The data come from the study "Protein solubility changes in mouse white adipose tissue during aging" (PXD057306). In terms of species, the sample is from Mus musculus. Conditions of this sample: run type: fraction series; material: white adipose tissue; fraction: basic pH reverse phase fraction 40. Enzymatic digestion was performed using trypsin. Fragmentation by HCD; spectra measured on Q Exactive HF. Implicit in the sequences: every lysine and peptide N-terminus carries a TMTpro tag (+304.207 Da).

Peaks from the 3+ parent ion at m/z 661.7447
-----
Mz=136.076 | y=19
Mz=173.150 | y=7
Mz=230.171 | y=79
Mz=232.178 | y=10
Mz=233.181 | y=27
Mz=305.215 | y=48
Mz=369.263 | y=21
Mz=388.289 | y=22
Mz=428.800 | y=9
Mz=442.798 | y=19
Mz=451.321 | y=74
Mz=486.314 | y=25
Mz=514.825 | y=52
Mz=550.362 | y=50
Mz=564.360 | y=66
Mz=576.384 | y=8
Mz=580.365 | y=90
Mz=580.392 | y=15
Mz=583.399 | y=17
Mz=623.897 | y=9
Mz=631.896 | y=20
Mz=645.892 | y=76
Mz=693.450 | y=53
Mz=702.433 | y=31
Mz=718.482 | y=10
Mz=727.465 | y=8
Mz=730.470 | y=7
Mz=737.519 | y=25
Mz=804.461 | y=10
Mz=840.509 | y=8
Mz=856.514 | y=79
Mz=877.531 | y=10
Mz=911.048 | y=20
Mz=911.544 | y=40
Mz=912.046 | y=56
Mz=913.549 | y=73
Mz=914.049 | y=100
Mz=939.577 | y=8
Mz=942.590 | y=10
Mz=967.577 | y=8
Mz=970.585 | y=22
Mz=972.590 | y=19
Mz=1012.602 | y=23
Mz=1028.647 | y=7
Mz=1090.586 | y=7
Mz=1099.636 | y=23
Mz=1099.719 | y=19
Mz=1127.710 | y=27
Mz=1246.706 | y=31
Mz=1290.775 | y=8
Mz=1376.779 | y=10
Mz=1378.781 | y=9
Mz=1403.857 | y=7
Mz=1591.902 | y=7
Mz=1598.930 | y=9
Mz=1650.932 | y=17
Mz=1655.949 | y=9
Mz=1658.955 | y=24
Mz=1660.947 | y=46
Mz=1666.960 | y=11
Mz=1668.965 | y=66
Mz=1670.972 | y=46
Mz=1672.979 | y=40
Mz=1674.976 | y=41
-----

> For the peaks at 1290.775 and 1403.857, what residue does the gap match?
Taking the difference yields 113.082, in agreement with leucine or isoleucine (L/I), residue mass 113.084.

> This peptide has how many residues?
Peptide length = 9 residues.

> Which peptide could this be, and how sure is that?
KFSGVYLEK
How sure: 0.99
Competing matches: nothing close

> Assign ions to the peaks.
y2: 580.365
y4: 856.514
b6++: 645.892
y1: 451.321
b5++: 564.360
y3: 693.450
b4++: 514.825
intact tag: 305.215
b7++: 702.433
y8: 1246.706
b5: 1127.710
b1: 737.519
b3++: 486.314
y6: 1012.602
y7: 1099.636
b1++: 369.263
b2++: 442.798
Imm-Y: 136.076
a5: 1099.719
b6: 1290.775
b4: 1028.647
b7: 1403.857

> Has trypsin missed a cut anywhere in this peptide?
Missed sites: 1, after K1.

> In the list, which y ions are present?
y1, y2, y3, y4, y6, y7 and y8.

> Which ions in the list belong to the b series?
b1, b2, b3, b4, b5, b6 and b7.